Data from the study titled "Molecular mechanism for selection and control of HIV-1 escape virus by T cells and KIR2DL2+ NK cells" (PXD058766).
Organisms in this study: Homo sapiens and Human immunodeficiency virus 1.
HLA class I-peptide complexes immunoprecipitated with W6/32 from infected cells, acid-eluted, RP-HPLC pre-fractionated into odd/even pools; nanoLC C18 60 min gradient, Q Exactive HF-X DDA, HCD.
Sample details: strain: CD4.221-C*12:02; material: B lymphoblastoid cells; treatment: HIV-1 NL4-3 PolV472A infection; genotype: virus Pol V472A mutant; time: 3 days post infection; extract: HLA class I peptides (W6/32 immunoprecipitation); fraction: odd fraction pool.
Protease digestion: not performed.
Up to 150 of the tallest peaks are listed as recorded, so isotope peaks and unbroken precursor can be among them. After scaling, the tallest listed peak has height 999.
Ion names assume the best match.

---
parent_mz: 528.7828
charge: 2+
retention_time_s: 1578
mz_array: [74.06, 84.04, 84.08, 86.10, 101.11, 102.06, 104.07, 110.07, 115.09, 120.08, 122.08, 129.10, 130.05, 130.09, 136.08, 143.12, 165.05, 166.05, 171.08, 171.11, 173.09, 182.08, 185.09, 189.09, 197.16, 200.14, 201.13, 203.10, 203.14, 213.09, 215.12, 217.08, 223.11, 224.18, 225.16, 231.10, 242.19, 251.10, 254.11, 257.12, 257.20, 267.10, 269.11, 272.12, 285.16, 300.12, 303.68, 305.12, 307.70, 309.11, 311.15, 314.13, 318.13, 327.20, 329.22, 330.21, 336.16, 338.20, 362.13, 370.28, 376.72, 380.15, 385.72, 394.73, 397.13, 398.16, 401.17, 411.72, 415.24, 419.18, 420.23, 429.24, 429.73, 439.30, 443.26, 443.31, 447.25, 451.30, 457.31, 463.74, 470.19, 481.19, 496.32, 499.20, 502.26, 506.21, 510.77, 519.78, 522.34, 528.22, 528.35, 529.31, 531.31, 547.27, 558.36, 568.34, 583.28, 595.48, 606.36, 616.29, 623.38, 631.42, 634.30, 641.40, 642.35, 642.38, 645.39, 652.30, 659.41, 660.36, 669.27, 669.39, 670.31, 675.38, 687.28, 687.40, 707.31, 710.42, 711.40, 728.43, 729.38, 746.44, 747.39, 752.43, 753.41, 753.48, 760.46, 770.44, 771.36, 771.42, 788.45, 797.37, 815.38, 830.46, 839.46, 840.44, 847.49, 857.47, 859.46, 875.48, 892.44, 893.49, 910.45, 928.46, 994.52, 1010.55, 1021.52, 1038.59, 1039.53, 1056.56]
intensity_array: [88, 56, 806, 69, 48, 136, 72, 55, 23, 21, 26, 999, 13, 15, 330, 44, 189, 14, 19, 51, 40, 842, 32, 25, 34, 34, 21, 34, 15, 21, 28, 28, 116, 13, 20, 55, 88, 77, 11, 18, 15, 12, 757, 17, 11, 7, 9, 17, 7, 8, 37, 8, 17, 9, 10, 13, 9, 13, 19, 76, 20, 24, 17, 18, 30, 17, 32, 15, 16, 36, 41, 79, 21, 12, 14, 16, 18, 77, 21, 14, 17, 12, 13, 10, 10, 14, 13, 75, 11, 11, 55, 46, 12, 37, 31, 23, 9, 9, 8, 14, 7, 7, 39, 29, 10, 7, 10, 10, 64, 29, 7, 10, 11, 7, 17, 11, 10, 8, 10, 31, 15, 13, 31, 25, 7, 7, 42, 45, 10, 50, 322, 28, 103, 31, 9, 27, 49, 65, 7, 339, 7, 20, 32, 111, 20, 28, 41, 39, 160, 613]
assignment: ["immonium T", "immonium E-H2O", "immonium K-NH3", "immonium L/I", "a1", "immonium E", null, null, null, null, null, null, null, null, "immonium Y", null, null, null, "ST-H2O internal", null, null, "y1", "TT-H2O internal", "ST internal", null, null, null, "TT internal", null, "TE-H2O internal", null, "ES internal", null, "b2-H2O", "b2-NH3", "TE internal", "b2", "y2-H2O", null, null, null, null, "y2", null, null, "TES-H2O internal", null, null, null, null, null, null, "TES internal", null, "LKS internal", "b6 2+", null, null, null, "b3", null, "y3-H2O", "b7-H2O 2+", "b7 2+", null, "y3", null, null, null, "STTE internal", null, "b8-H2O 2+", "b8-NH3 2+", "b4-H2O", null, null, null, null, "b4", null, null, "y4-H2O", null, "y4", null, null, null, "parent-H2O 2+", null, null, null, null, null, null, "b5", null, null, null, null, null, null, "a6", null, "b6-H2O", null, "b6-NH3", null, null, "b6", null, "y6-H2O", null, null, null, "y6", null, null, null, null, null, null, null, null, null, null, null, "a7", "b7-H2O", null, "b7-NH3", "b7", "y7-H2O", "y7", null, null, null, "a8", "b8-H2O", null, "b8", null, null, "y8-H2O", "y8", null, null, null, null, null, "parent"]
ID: KLKSTTESY (very high)
Formula: C46H77N11O17 | Theoretical neutral mass: 1055.5499 Da | Precursor mass error: +1.1 ppm | From protein: NEDD4-binding protein 2-like 2 (N4BP2L2, Q92802) | Residues: 25-33 | Neutral mass: 1055.551 Da | Stretches of unproven order: none